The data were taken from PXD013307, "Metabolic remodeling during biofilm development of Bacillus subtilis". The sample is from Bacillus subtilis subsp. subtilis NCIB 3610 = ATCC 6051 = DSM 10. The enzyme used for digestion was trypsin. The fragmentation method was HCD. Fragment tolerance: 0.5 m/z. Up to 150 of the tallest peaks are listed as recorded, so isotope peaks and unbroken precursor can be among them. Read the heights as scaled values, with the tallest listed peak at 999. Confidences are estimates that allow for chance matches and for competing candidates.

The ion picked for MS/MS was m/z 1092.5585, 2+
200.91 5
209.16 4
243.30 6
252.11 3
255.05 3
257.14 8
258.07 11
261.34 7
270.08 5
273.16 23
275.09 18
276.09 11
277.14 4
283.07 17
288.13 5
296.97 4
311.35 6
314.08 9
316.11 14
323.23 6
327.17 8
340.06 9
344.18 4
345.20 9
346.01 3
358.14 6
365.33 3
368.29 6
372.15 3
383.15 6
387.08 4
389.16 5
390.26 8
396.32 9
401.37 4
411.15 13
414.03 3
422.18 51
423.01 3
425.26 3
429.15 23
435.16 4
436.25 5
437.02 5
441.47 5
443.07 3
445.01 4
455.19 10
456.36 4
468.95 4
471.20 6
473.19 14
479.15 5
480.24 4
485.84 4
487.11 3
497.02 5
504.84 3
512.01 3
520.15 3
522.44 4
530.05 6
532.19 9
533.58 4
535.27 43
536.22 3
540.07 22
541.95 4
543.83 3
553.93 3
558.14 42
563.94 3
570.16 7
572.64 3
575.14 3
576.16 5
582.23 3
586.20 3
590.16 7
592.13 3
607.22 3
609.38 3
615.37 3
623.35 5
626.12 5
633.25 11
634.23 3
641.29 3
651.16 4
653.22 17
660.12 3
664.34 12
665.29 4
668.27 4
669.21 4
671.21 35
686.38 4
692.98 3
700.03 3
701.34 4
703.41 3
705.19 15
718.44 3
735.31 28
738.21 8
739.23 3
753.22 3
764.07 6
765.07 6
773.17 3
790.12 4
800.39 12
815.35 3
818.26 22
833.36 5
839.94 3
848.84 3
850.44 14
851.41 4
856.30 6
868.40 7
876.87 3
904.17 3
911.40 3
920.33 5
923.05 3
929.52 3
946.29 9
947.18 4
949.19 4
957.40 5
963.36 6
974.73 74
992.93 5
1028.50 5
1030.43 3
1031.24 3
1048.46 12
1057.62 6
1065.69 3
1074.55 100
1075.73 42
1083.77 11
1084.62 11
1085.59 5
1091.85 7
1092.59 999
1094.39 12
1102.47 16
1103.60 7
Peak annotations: b3-H2O at 270.08, y2-NH3 at 273.16, b3 at 288.13, b4-H2O at 327.17, b4 at 345.20, b5-H2O at 455.19, b5 at 473.19, y4 at 532.19, b6 at 570.16, b7-H2O at 623.35, y5 at 633.25, y5 isotope at 634.23, b7 at 641.29, b8-NH3 at 738.21, b8-NH3 isotope at 739.23, b9-H2O at 850.44, b9-H2O isotope at 851.41, b9 at 868.40, y8 at 974.73, precursor-H2O^2 at 1083.77, y9 at 1102.47, y9 isotope at 1103.60
Best candidate: EASGKPANITLQPLMTNQDR - confident, 99%
Modified residues: none
Elemental formula: C91H154N28O32S
Monoisotopic mass: 2183.1005 Da
Share of listed intensity explained: 11%
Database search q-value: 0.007
From protein: Polyketide synthase PksL (pksL, Q05470)
Protein positions: 2565-2584
Taxon: Bacillus subtilis
Measured neutral mass: 2183.102 Da
Residues whose order the peaks leave open: E1-S3, N8-I9, T10-L11, P13-M15, N17-R20